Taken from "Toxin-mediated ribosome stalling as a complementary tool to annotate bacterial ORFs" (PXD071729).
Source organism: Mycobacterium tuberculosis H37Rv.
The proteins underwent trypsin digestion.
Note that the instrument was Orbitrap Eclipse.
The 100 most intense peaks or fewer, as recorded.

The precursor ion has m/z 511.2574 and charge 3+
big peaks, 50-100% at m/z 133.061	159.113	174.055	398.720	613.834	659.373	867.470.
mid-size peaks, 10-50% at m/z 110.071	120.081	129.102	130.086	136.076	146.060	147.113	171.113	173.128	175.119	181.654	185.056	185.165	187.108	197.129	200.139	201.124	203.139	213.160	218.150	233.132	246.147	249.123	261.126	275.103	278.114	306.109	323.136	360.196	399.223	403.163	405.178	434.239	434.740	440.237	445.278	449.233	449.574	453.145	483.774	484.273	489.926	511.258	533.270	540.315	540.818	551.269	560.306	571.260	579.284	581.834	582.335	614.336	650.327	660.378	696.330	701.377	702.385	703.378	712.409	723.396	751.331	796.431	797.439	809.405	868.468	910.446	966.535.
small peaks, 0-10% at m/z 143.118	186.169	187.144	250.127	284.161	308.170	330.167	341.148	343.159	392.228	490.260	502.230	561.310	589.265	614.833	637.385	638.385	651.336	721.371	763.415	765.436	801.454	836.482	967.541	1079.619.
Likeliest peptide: SW[Dioxidation]M[Oxidation]LVAHVDQVAK
ID confidence: highly likely, 90%
Other contenders: none in contention
Modifications: dioxidation on W2 and oxidation on M3; Formula: C67H106N18O21S; Monoisotopic mass: 1530.7501 Da; Matched intensity: 54%; Organism: Mycobacterium tuberculosis; Precursor neutral mass: 1530.750 Da
Ion assignments: immonium H 110.071 | y1-H2O 129.102 | y1-NH3 130.086 | y1 147.113 | y3 2+ 159.113 | y2-H2O 200.139 | y2-NH3 201.124 | y2 218.150 | a2 278.114 | b2 306.109 | internal VAH 308.170 | internal VDQ 343.159 | internal M[Oxidation]LV 360.196 | y7 2+ 398.720 | y7 2+ M+1 399.223 | y8 2+ 434.239 | y8 2+ M+1 434.740 | y4 445.278 | b3 453.145 | y9 2+ 483.774 | y9 2+ M+1 484.273 | precursor-CH4SO 3+ 489.926 | precursor-CH4SO 3+ M+1 490.260 | b4-CH4SO 502.230 | precursor 3+ 511.258 | y10 2+ 540.315 | y10 2+ M+1 540.818 | y5 560.306 | y5 M+1 561.310 | y11-CH4SO 2+ 581.834 | y11-CH4SO 2+ M+1 582.335 | y11 2+ 613.834 | y11 2+ M+1 614.336 | y11 2+ M+2 614.833 | y6 659.373 | y6 M+1 660.378 | y7 796.431 | y7 M+1 797.439 | y8 867.470 | y8 M+1 868.468 | y9 966.535 | y9 M+1 967.541 | y10 1079.619